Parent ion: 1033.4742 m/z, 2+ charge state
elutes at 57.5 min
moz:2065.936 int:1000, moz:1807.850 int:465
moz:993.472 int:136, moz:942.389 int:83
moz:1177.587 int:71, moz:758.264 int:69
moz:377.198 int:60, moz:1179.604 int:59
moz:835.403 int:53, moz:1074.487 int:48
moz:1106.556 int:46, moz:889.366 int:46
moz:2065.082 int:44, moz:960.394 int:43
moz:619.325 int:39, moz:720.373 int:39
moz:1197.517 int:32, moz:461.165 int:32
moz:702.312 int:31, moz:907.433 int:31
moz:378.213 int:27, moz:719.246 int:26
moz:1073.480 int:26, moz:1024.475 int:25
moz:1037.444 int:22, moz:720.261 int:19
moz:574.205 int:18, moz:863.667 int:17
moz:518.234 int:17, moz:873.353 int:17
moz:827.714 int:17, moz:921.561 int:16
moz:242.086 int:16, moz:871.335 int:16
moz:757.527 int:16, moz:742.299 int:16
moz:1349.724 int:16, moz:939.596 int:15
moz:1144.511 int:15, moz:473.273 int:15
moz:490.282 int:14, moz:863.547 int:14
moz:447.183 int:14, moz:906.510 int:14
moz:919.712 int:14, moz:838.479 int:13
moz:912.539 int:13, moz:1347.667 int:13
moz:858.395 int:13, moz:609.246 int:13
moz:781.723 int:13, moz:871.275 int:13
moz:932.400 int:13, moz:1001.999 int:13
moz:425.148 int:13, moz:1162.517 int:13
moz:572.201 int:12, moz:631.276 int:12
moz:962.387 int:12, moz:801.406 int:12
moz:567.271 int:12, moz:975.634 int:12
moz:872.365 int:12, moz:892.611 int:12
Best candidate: EEPSM(ox)EGLALSADTEITEK
Conf.: secure, 99%
Matched intensity: 75%
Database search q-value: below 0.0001
Measured neutral mass: 2064.934 Da
Order not fixed by the main ion series: P3-E6, G7-L8, S11-A12, T17-K19
Assigned peaks:
moz:2065.936 int:1000 ann:precursor, moz:1807.850 int:465 ann:y17
moz:993.472 int:136 ann:y9, moz:942.389 int:83 ann:b9-H2O
moz:1177.587 int:71 ann:y11, moz:758.264 int:69 ann:b7-H2O
moz:377.198 int:60 ann:y3, moz:1179.604 int:59 ann:n/a
moz:835.403 int:53 ann:y7, moz:1074.487 int:48 ann:n/a
moz:1106.556 int:46 ann:y10, moz:889.366 int:46 ann:b8
moz:2065.082 int:44 ann:n/a, moz:960.394 int:43 ann:b9
moz:619.325 int:39 ann:y5, moz:720.373 int:39 ann:y6
moz:1197.517 int:32 ann:n/a, moz:461.165 int:32 ann:internal EPSM(ox)
moz:702.312 int:31 ann:n/a, moz:907.433 int:31 ann:n/a
moz:378.213 int:27 ann:n/a, moz:719.246 int:26 ann:b6
moz:1073.480 int:26 ann:b10, moz:1024.475 int:25 ann:precursor-H2O(2+)
moz:1037.444 int:22 ann:n/a, moz:720.261 int:19 ann:n/a
moz:574.205 int:18 ann:n/a, moz:863.667 int:17 ann:n/a
moz:518.234 int:17 ann:n/a, moz:873.353 int:17 ann:n/a
moz:827.714 int:17 ann:n/a, moz:921.561 int:16 ann:n/a
moz:242.086 int:16 ann:n/a, moz:871.335 int:16 ann:b8-H2O
moz:757.527 int:16 ann:n/a, moz:742.299 int:16 ann:n/a
moz:1349.724 int:16 ann:n/a, moz:939.596 int:15 ann:n/a
moz:1144.511 int:15 ann:n/a, moz:473.273 int:15 ann:n/a
moz:490.282 int:14 ann:y4, moz:863.547 int:14 ann:n/a
moz:447.183 int:14 ann:n/a, moz:906.510 int:14 ann:n/a
moz:919.712 int:14 ann:n/a, moz:838.479 int:13 ann:n/a
moz:912.539 int:13 ann:n/a, moz:1347.667 int:13 ann:y13
moz:858.395 int:13 ann:n/a, moz:609.246 int:13 ann:n/a
moz:781.723 int:13 ann:n/a, moz:871.275 int:13 ann:n/a
moz:932.400 int:13 ann:a9, moz:1001.999 int:13 ann:n/a
moz:425.148 int:13 ann:n/a, moz:1162.517 int:13 ann:n/a
moz:572.201 int:12 ann:b5-H2O, moz:631.276 int:12 ann:internal PSM(ox)EGL
moz:962.387 int:12 ann:n/a, moz:801.406 int:12 ann:n/a
moz:567.271 int:12 ann:n/a, moz:975.634 int:12 ann:n/a
moz:872.365 int:12 ann:n/a, moz:892.611 int:12 ann:n/a

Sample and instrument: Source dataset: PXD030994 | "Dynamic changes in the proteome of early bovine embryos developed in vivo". The biological source of the sample is Bos taurus. The digesting enzyme was trypsin. Measured on timsTOF Pro.